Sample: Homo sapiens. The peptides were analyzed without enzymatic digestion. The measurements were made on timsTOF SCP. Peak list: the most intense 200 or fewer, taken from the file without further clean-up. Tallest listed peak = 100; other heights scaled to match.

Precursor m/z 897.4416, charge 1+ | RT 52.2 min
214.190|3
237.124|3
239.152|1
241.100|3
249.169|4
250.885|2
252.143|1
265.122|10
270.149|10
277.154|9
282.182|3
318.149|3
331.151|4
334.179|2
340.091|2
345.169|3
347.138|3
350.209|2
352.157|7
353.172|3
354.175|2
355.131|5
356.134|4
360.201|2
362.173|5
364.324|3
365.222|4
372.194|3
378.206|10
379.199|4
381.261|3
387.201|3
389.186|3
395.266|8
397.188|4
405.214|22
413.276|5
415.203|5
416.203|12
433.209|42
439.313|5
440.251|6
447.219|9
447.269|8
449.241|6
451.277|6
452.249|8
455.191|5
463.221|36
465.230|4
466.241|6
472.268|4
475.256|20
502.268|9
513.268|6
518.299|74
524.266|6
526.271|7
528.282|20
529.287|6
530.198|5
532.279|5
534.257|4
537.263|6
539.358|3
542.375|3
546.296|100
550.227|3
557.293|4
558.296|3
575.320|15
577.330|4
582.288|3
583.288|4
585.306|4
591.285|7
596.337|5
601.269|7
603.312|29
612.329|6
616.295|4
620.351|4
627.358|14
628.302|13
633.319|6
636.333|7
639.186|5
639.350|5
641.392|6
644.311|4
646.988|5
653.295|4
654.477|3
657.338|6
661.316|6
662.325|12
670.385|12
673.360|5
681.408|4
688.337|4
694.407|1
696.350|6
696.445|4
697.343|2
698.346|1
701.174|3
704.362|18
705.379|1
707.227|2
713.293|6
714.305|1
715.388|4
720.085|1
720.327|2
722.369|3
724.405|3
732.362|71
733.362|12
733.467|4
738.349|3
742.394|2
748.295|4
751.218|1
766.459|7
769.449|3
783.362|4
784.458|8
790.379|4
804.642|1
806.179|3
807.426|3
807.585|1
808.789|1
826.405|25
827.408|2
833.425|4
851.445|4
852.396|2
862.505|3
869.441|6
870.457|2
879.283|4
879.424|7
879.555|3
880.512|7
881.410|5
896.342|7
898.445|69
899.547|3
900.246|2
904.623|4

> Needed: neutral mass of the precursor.
The expression (m/z − 1.00728) × 1 evaluates to 896.434 Da.

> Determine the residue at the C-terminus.
Phenylalanine (F).

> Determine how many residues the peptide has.
The peptide is 8 residues long.

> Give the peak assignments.
270.149 b3, 334.179 int. YLG, 352.157 y3, 362.173 int. PTY, 378.206 int. TYL, 405.214 a4, 415.203 b4-H2O, 433.209 b4, 447.219 y4-H2O, 463.221 int. YLGE, 465.230 y4, 475.256 int. PTYL, 518.299 a5, 528.282 b5-H2O, 529.287 b5-H2O iso1, 532.279 int. PTYLG, 546.296 b5, 575.320 a6, 585.306 b6-H2O, 603.312 b6, 628.302 y5, 661.316 int. PTYLGE, 704.362 a7, 732.362 b7, 733.362 b7 iso1, 826.405 y7, 827.408 y7 iso1, 879.424 prec-H2O

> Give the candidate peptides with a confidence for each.
APTYLGEF
Estimated confidence: firm, 99%

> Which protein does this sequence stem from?
Deoxyhypusine synthase (DHPS, P49366), residues 144 to 151.

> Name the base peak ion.
The ion b5 accounts for m/z 546.296: the first 5 residues (APTYL), charge 1+.

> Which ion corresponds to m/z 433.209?
m/z 433.209 is assigned as b4, that is, the first 4 residues (APTY), charge 1+.